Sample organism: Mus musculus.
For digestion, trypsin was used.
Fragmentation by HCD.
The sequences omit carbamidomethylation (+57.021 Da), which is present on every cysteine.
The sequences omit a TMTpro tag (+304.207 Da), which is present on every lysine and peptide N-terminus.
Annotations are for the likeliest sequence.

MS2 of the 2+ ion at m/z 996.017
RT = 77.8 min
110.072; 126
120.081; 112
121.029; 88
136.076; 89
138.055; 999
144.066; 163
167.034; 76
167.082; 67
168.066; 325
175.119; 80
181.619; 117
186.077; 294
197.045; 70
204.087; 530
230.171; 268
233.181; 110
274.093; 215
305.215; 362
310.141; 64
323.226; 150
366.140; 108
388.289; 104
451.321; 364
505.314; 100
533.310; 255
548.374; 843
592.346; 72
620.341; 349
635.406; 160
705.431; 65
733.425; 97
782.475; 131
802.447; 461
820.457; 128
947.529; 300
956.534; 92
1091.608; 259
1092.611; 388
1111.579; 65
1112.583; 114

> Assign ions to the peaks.
y2 548.374
b5-H3PO4 802.447
y1 451.321
whole tag 305.215
b3 620.341
y7 1091.608
b2 533.310
y3 635.406
y4 782.475
immonium F 120.081
a2 505.314
b4 733.425
a3 592.346
a4 705.431
b8-H3PO4 1111.579
PPD internal 310.141

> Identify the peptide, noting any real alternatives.
PMSIS[Phospho]PPDFSPK [99%]

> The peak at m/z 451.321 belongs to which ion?
m/z 451.321 is due to y1, that is, the last residue (K), charge 1+.